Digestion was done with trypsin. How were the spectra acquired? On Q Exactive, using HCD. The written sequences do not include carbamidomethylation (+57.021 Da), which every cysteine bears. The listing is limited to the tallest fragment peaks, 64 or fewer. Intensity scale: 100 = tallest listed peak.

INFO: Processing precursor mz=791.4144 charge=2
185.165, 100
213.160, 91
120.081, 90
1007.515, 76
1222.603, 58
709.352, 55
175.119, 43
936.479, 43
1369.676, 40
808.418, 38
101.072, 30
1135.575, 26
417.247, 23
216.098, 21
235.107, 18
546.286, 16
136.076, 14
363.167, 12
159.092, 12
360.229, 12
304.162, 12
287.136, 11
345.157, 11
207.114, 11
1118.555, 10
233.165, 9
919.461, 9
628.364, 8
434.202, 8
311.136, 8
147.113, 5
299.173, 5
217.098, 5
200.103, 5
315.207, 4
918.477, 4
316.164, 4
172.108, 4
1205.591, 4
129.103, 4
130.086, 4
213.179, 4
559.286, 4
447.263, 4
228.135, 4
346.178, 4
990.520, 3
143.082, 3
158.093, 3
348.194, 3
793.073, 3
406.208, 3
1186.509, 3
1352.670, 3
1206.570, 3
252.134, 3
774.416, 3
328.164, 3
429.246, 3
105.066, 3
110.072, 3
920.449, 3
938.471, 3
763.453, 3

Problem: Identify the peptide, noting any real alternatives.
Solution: VLFSQAQVYELER
Reliability: secure, 99%

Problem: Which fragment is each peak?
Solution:
  175.12 y1
  304.16 y2
  417.25 y3
  546.29 y4
  709.35 y5
  808.42 y6
  936.48 y7
  1007.52 y8
  1135.58 y9
  1222.60 y10
  1369.68 y11
  213.16 b2
  360.23 b3
  447.26 b4
  774.42 b7
  158.09 y1-NH3
  287.14 y2-NH3
  918.48 y7-H2O
  919.46 y7-NH3
  1118.56 y9-NH3
  559.29 y9-H2O++
  1205.59 y10-NH3
  429.25 b4-H2O
  185.17 a2
  172.11 int. QA-CO
  200.10 int. QA
  207.11 int. FS-CO
  216.10 int. SQ
  217.10 int. FS-H2O
  228.14 int. QV
  235.11 int. FS
  299.17 int. AQV
  328.16 int. QAQ
  345.16 int. FSQ-H2O
  348.19 int. LFS
  363.17 int. FSQ
  434.20 int. FSQA
  101.07 imm Q
  120.08 imm F
  136.08 imm Y

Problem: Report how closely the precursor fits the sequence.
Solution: Error in ppm: -3.5 (calculated m/z 791.4172).